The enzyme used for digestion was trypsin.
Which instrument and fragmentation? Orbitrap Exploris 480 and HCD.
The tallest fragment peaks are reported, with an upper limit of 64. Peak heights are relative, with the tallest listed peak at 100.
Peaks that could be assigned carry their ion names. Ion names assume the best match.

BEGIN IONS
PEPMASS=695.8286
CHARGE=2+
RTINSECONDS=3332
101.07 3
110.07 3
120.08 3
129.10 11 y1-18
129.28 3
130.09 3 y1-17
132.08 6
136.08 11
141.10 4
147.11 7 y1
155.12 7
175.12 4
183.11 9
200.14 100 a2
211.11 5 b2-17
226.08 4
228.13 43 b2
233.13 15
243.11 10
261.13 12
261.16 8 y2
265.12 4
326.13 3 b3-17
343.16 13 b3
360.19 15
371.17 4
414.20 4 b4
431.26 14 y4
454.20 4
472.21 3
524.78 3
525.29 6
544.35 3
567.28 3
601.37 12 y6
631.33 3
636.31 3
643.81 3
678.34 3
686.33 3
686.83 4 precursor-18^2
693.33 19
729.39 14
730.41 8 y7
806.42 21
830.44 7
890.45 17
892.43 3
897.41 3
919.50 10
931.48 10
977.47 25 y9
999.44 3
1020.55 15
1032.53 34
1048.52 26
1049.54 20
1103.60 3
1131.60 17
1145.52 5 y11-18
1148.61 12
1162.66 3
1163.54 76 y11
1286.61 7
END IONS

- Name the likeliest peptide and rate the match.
  NIDASC[Carbamidomethyl]EGLGLNK, probability 0.90
Apparently also in the isolation window: NQQTILGTMQTR/2 at m/z 695.86, with y1 175.12, b2 243.11, b3 371.17, b4 472.21, y5 636.31, y6 693.33, y7 806.42, y8 919.50, y9 1020.55, y10 1148.61